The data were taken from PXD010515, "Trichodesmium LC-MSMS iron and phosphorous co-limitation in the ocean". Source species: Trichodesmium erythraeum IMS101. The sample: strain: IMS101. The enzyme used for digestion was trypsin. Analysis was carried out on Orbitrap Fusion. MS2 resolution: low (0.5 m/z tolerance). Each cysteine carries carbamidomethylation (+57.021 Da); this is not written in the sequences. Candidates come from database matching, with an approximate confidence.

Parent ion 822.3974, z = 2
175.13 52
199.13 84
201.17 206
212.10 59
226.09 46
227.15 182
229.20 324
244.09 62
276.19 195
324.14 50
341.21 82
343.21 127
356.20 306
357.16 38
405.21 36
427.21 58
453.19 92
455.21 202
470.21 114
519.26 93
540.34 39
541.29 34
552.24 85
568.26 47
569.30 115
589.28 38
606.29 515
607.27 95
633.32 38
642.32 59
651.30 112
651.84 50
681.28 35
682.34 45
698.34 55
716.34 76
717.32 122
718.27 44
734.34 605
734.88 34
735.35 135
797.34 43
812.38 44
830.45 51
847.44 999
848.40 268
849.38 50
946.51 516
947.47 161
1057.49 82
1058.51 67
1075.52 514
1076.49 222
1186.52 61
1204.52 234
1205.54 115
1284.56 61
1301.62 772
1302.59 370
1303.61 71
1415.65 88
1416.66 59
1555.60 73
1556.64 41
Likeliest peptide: VENPEEVLQSNETR
Confidence: 0.99
Close rivals: n/a
Elemental formula: C67H110N20O28; Calculated monoisotopic mass: 1642.7798 Da; Precursor error: +0.2 ppm; Explained intensity: 79%; Backbone bonds with an ion: 12 of 13; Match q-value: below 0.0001; Protein: SSU ribosomal protein S1P (Tery_4663, Q10VU3); Position in protein: 69-82; Taxon: Trichodesmium erythraeum
Annotation: 175.13 = y1; 276.19 = y2; 405.21 = y3; 519.26 = y4; 606.29 = y5; 734.34 = y6; 847.44 = y7; 946.51 = y8; 1075.52 = y9; 1204.52 = y10; 1301.62 = y11; 651.30 = y11++; 1415.65 = y12; 229.20 = b2; 343.21 = b3; 569.30 = b5; 698.34 = b6; 797.34 = b7; 589.28 = y5-NH3; 716.34 = y6-H2O; 717.32 = y6-NH3; 830.45 = y7-NH3; 1057.49 = y9-H2O; 1186.52 = y10-H2O; 1284.56 = y11-NH3; 642.32 = y11-H2O++; 212.10 = b2-NH3; 552.24 = b5-NH3; 681.28 = b6-NH3; 201.17 = a2; 607.27 = y5 iso1; 718.27 = y6-NH3 iso1; 848.40 = y7 iso1; 947.47 = y8 iso1; 1076.49 = y9 iso1; 1205.54 = y10 iso1; 1302.59 = y11 iso1; 1416.66 = y12 iso1